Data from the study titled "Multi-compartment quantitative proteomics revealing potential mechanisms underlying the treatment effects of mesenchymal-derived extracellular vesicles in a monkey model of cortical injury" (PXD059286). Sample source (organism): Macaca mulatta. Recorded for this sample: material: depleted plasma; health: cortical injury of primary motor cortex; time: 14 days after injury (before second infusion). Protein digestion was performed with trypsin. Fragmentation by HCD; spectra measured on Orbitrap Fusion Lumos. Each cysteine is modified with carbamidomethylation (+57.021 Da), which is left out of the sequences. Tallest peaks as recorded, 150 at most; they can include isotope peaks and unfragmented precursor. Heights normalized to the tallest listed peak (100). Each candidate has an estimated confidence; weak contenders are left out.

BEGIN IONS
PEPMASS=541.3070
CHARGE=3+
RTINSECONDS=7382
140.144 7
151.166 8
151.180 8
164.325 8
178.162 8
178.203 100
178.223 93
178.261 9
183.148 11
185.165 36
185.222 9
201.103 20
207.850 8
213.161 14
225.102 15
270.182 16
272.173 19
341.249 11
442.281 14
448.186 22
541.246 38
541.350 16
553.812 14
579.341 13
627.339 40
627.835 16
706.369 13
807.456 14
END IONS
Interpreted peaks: 272.173 y2+ +PR, 442.281 y4+ +GI, 579.341 y5+ +H, 807.456 y7+ +DL, 553.812 y10++ +GEL, 627.339 y11++ +F, 213.161 b2+ +VL, 270.182 b3+ +G, 185.165 a2+
Likeliest peptide: VLGVFGELDLHGIPR
Chance of being right: 0.99
Error: +0.2 ppm; Intensity explained: 30%; Bond coverage: 8 of 14; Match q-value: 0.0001; Observed mass: 1620.899 Da